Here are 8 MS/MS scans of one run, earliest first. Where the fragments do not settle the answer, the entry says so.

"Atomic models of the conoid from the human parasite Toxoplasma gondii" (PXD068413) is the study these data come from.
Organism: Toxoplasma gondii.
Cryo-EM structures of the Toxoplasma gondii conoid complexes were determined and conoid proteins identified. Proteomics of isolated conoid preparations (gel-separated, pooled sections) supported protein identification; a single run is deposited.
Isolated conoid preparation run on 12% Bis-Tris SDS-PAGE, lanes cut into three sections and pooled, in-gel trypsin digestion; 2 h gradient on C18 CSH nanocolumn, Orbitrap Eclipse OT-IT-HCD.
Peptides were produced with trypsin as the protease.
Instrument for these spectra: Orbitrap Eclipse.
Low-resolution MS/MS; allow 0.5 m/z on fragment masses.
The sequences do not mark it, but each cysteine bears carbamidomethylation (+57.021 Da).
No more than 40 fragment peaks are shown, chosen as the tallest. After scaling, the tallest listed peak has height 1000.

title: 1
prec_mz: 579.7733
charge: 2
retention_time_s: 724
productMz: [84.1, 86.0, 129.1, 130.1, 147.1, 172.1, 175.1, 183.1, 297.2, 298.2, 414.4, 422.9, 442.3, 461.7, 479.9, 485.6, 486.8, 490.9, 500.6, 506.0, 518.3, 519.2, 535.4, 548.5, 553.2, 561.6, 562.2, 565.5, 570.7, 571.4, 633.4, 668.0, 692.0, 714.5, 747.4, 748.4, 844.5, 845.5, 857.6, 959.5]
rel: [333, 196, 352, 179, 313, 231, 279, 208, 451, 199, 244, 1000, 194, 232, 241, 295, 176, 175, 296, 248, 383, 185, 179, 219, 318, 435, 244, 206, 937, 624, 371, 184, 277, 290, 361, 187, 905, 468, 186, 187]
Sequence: QADPNN(deam)SGNIK [85%] or QADPNNSGN(deam)IK [5%]
What each peak is for the leading candidate: 86.0 is immonium L/I; 129.1 is y1-H2O; 147.1 is y1; 172.1 is a2; 183.1 is b2-NH3; 297.2 is b3-H2O; 422.9 is y8++; 518.3 is y5; 570.7 is precursor-H2O++; 633.4 is y6; 747.4 is y7; 748.4 is y7 M+1; 844.5 is y8; 845.5 is y8 M+1; 959.5 is y9

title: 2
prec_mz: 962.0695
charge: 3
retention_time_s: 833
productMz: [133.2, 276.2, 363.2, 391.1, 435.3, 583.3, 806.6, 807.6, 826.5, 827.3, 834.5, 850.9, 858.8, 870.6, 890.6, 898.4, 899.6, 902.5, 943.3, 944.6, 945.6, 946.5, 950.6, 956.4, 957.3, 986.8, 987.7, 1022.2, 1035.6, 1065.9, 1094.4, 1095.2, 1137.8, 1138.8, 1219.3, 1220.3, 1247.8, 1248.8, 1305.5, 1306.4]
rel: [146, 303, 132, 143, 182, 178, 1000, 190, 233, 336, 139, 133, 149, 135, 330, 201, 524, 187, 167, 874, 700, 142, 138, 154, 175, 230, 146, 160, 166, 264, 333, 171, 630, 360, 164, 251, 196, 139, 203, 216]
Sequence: CDN(deam)GYSGSASATSHHGKGESGSEGSLSEK [25%]
What each peak is: 133.2 is a1; 276.2 is y2; 363.2 is y3; 391.1 is b3; 850.9 is b17-H2O++; 870.6 is y27+++ or b27+++; 898.4 is y18-H2O++; 943.3 is y19++; 956.4 is precursor-H2O+++; 986.8 is y20++; 1022.2 is y21++; 1065.9 is y22++; 1094.4 is y23++; 1137.8 is y24++; 1219.3 is y25++; 1247.8 is y26++; 1305.5 is b27++ or y27++

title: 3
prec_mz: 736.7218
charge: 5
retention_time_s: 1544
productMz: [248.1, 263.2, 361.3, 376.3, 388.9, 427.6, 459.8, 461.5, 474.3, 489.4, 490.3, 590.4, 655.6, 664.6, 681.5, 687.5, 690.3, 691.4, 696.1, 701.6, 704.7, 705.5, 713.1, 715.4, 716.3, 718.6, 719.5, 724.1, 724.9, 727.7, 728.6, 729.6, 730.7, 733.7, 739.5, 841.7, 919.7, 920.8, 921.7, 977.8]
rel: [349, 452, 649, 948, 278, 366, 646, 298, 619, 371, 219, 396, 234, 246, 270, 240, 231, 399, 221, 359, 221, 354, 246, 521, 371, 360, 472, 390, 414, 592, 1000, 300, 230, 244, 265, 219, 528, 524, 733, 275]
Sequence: SGATHNHAFPWKDHSGEAYCPHSADPAYM(ox)HQR isolated at M+1 [25%]
What each peak is: 388.9 is b8++; 459.8 is y7++; 705.5 is b7; 919.7 is y23+++

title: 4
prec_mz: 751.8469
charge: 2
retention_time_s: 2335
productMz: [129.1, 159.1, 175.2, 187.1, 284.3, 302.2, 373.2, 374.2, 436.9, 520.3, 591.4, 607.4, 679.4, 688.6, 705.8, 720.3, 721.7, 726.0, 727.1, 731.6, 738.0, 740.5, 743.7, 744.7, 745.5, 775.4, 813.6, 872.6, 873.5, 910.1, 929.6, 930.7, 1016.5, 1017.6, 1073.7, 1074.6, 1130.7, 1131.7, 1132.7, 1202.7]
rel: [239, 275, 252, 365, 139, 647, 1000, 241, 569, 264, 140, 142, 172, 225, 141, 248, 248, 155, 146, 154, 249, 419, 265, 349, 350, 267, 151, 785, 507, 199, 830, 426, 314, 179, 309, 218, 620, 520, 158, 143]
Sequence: N(deam)ADAGGSGPPSAFPTR [98%]
What each peak is: 159.1 is a2; 175.2 is y1; 187.1 is b2; 284.3 is b3-H2O; 302.2 is b3; 373.2 is b4 or y3; 436.9 is y8++; 520.3 is y4; 591.4 is y5; 775.4 is y7; 872.6 is y8; 873.5 is y8 M+1; 929.6 is y9; 930.7 is y9 M+1; 1016.5 is y10; 1017.6 is y10 M+1; 1073.7 is y11; 1074.6 is y11 M+1; 1130.7 is y12; 1131.7 is y12 M+1

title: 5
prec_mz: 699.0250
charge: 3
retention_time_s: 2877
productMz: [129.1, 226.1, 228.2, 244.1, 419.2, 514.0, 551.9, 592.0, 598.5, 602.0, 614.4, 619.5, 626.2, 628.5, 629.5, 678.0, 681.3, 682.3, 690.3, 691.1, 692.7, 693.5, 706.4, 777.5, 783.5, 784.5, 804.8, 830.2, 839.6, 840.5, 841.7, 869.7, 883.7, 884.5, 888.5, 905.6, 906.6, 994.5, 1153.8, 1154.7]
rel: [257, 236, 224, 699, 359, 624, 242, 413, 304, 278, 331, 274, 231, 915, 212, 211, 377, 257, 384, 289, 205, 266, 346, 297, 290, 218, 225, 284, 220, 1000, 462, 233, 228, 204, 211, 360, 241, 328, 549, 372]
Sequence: RPDSASPQ(deam)PGPVQASTVPFR [90%]
What each peak is: 129.1 is a1; 419.2 is y3; 614.4 is b6; 619.5 is y5 or y12-H2O++; 628.5 is y12++; 706.4 is y6; 777.5 is y7; 830.2 is b17-H2O++; 840.5 is b8; 841.7 is b8 M+1; 888.5 is y8-NH3; 905.6 is y8; 906.6 is y8 M+1; 994.5 is b10

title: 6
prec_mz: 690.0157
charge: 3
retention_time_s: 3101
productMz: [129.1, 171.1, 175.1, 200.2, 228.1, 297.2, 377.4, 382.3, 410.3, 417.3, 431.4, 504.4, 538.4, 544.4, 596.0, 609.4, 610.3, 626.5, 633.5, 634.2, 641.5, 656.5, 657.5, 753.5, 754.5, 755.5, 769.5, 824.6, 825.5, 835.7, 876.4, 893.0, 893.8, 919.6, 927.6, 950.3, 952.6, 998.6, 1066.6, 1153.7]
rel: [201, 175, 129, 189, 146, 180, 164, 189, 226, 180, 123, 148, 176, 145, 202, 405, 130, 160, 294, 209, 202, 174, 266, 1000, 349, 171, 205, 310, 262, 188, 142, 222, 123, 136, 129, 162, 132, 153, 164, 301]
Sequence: VALN(deam)DKDEALASAQHELSR [90%]
What each peak is: 171.1 is b2; 175.1 is y1; 382.3 is b4-NH3; 504.4 is y4; 596.0 is y16+++; 633.5 is y17+++; 641.5 is y5; 656.5 is y12++; 769.5 is y6; 835.7 is y15++; 893.0 is y16++; 927.6 is y8; 998.6 is y9

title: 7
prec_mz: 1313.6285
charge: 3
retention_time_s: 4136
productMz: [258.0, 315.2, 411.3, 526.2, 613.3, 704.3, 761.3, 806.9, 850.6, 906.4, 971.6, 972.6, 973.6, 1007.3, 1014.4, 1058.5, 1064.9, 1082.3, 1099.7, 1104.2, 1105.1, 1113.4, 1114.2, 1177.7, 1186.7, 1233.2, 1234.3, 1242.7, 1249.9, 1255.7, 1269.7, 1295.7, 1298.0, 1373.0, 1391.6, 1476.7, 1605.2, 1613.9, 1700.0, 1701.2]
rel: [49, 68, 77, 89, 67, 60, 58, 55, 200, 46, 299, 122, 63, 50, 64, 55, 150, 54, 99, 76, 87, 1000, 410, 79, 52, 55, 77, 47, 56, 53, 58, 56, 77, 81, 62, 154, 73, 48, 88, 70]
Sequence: AEGQESEGAQATALLQEPPSEDSPSLESKPLGASSFHR isolated at M+1 [90%]
What each peak is: 761.3 is y7; 806.9 is y15++; 850.6 is y16++; 971.6 is y9; 972.6 is y9 M+1; 1007.3 is y19-H2O++; 1058.5 is b11; 1064.9 is y20++; 1099.7 is y10; 1104.2 is y21-H2O++; 1113.4 is y21++; 1177.7 is y22++; 1186.7 is y11; 1476.7 is y28++; 1700.0 is y16; 1701.2 is y16 M+1

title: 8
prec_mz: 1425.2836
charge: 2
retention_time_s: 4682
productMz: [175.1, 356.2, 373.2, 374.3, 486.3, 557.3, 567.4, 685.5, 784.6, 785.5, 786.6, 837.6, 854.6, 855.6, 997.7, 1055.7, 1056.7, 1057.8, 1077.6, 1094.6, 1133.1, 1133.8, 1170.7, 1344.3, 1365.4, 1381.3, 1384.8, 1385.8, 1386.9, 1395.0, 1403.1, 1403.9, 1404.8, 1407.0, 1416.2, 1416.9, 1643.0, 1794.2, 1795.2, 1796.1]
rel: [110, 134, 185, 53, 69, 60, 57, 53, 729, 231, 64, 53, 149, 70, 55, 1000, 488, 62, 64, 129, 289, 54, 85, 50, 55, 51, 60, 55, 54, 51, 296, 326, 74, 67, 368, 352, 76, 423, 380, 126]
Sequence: LLTQELRPQQGTVTLDGVDVQAIPTR isolated at M+1 [90%]
What each peak is: 175.1 is y1; 356.2 is y3-NH3; 373.2 is y3; 374.3 is y3 M+1; 486.3 is y4; 567.4 is b5-H2O; 685.5 is y6; 784.6 is y7; 785.5 is y7 M+1; 837.6 is b7-NH3; 854.6 is b7; 855.6 is b7 M+1; 1055.7 is y10; 1056.7 is y10 M+1; 1133.1 is y21++; 1170.7 is y11; 1384.8 is y13; 1385.8 is y13 M+1; 1416.2 is precursor-H2O++; 1794.2 is b16; 1795.2 is b16 M+1